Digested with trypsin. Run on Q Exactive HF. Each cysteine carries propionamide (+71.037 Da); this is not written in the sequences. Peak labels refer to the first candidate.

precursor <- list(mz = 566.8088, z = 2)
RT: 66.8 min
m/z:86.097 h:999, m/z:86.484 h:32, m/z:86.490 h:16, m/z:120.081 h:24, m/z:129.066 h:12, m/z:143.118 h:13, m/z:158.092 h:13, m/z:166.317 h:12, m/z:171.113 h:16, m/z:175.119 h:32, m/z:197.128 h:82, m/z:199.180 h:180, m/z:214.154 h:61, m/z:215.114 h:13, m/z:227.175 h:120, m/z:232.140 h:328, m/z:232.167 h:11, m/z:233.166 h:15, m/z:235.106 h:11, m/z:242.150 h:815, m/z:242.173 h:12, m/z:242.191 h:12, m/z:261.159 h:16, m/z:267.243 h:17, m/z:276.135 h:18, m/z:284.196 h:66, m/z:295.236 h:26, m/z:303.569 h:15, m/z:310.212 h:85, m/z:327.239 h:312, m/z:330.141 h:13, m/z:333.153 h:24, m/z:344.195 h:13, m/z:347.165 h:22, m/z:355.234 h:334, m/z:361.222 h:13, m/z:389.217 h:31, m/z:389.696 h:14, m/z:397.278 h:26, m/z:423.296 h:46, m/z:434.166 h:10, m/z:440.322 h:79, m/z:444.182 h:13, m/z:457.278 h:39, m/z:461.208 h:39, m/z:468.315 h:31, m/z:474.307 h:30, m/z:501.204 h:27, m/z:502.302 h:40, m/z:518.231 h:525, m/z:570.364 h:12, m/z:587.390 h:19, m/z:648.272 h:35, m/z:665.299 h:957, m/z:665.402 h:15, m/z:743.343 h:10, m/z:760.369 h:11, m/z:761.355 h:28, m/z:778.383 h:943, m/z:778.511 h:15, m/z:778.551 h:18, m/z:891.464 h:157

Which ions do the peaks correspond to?
175.119: y1
232.140: y2
347.165: y3
461.208: y4
518.231: y5
665.299: y6
333.153: y6(2+)
778.383: y7
389.696: y7(2+)
891.464: y8
129.066: b2
242.150: b3
355.234: b4
468.315: b5
158.092: y1-NH3
215.114: y2-NH3
330.141: y3-NH3
444.182: y4-NH3
501.204: y5-NH3
648.272: y6-NH3
760.369: y7-H2O
761.355: y7-NH3
214.154: a3
327.239: a4
440.322: a5
143.118: int GL-CO
171.113: int GL
199.180: int LI-CO
227.175: int LI
233.166: int LF-CO
261.159: int LF
284.196: int GLI
397.278: int GLIL
434.166: int FGND
86.097: imm. L/I
120.081: imm. F

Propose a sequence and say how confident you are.
AGLILFGNDGR, confident